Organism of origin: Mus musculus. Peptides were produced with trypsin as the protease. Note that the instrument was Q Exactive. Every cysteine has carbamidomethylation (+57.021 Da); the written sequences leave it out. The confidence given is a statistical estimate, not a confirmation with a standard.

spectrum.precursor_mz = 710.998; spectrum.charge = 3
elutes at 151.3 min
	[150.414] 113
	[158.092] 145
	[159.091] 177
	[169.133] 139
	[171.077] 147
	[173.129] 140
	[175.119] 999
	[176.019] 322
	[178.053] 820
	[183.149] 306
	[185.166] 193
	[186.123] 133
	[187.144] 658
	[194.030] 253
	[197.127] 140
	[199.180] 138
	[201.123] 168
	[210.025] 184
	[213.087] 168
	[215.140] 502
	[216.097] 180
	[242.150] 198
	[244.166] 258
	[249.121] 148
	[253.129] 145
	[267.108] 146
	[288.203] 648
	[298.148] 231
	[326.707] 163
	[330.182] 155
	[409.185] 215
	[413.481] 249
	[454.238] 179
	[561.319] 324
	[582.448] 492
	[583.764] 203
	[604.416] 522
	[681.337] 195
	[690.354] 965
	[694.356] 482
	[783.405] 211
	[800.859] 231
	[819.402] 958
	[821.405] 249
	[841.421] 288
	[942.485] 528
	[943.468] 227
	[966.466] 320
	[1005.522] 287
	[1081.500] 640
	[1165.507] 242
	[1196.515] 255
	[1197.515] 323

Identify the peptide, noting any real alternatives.
KECKIEFDDFEECLLR (prob. 99%)

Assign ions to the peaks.
158.092 is y1-NH3 | 175.119 is y1 | 288.203 is y2 | 330.182 is b5(2+) | 561.319 is y4 | 690.354 is y5 | 819.402 is y6 | 966.466 is y7 | 1081.500 is y8 | 1165.507 is b9 | 1196.515 is y9 | 1197.515 is y9 M+1

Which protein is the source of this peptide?
NADH dehydrogenase [ubiquinone] iron-sulfur protein 5 (Ndufs5, Q99LY9), residues 54 to 69.